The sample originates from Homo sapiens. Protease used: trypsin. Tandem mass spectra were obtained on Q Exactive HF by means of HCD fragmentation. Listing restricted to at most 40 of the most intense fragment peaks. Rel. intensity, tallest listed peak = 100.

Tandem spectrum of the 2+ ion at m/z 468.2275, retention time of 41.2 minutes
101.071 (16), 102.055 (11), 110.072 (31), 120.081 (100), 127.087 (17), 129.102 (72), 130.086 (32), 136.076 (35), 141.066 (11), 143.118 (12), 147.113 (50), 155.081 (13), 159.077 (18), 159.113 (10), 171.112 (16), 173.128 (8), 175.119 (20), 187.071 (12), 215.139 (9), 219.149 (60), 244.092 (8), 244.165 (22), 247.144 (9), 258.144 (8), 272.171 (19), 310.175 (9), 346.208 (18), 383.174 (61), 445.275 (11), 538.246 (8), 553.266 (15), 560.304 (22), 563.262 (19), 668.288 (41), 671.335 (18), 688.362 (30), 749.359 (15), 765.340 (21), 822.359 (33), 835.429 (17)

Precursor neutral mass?
Taking the proton mass 1.00728 off the m/z and then multiplying by 2 gives 934.440 Da.

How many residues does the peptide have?
Number of residues: 8.

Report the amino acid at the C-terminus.
Lysine, symbol K.

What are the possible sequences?
LGPN[Deamidated]DQYK
Confidence: 0.98

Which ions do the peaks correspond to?
m/z 101.071: imm(Q)
m/z 129.102: y1-H2O
m/z 130.086: y1-NH3
m/z 136.076: imm(Y)
m/z 143.118: a2
m/z 147.113: y1
m/z 171.112: b2
m/z 310.175: y2
m/z 383.174: y6 2+
m/z 553.266: y4
m/z 668.288: y5
m/z 765.340: y6
m/z 822.359: y7